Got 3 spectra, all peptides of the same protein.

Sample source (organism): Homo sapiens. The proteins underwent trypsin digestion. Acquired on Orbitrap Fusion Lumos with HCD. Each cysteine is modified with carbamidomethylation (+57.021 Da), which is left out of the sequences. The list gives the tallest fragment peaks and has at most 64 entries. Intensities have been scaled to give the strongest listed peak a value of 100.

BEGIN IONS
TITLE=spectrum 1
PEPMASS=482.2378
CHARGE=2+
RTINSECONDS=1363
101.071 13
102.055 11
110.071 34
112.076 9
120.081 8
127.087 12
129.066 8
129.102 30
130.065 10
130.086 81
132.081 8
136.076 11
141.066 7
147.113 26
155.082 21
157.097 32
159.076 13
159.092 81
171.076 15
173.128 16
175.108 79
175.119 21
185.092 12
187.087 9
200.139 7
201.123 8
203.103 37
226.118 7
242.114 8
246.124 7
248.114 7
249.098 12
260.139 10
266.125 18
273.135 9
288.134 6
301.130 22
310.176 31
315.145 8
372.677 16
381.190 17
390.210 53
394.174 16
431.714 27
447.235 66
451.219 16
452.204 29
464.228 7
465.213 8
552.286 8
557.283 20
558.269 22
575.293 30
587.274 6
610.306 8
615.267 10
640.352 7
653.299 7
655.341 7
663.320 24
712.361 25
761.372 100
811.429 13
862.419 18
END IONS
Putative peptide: TTWQHYK - secure
Peak labels: 101.07 is Q immonium, 110.07 is H immonium, 129.10 is y1-H2O, 130.09 is y1-NH3, 136.08 is Y immonium, 147.11 is y1, 159.09 is W immonium, 175.11 is a2, 185.09 is b2-H2O, 203.10 is b2, 260.14 is int. TW-CO, 266.13 is int. QH, 273.14 is int. HY-CO, 288.13 is int. TW, 301.13 is int. HY, 310.18 is y2, 315.15 is int. WQ, 372.68 is y5-NH3 2+, 381.19 is y5 2+, 431.71 is y6 2+, 447.24 is y3, 452.20 is int. WQH, 557.28 is y4-H2O, 558.27 is y4-NH3, 575.29 is y4, 615.27 is int. WQHY, 761.37 is y5, 862.42 is y6

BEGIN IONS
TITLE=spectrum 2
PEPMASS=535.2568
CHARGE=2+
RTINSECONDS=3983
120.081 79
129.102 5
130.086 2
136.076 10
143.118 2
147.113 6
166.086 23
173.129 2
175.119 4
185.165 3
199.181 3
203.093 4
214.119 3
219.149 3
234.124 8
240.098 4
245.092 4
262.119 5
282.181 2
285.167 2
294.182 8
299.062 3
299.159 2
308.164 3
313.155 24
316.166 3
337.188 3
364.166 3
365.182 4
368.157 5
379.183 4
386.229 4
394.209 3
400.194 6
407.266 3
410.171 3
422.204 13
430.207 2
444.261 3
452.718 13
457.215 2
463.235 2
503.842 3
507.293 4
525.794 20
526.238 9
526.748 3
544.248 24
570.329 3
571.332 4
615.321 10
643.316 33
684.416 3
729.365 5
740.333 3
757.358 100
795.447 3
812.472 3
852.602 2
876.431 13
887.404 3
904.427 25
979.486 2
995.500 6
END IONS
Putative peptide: RQDGSVNFF - secure
Peak labels: 120.08 is F immonium, 166.09 is y1, 214.12 is int. VN, 234.12 is int. NF-CO, 262.12 is int. NF, 285.17 is b2, 313.16 is y2, 379.18 is b7 2+, 400.19 is b3, 410.17 is y3-NH3, 452.72 is b8 2+, 457.22 is b4, 526.24 is b5-H2O, 526.75 is precursor-NH3 2+, 544.25 is b5, 615.32 is a6, 643.32 is b6, 729.37 is a7, 740.33 is b7-NH3, 757.36 is b7, 876.43 is a8, 887.40 is b8-NH3, 904.43 is b8

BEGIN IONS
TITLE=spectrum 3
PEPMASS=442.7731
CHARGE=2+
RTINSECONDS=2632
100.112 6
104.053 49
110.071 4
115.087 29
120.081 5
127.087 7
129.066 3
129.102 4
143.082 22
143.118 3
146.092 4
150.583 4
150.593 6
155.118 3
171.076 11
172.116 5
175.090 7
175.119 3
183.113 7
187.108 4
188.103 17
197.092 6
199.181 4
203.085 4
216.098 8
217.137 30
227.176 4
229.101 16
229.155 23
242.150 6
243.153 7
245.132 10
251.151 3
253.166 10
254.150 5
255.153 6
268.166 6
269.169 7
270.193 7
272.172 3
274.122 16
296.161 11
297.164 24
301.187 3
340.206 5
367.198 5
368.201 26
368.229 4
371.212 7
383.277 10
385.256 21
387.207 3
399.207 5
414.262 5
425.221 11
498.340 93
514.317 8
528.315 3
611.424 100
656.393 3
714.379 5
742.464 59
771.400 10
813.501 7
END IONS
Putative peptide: AAMLIRPL - secure
Peak labels: 104.05 is M immonium, 115.09 is a2, 143.08 is b2, 175.09 is int. AM-CO, 199.18 is int. LI-CO, 203.09 is int. AM, 217.14 is int. ML-CO, 227.18 is int. LI, 229.16 is y2, 245.13 is int. ML, 270.19 is int. IR, 274.12 is b3, 368.23 is y3-NH3, 383.28 is int. LIR, 385.26 is y3, 387.21 is b4, 498.34 is y4, 514.32 is int. MLIR, 611.42 is y5, 656.39 is b6, 742.46 is y6, 813.50 is y7

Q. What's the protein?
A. Angiopoietin-related protein 6 (ANGPTL6, Q8NI99).

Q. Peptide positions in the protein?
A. RQDGSVNFF (302-310), TTWQHYK (311-317), AAMLIRPL (461-468).

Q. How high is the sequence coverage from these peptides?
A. 24 of 470 residues; coverage 5%.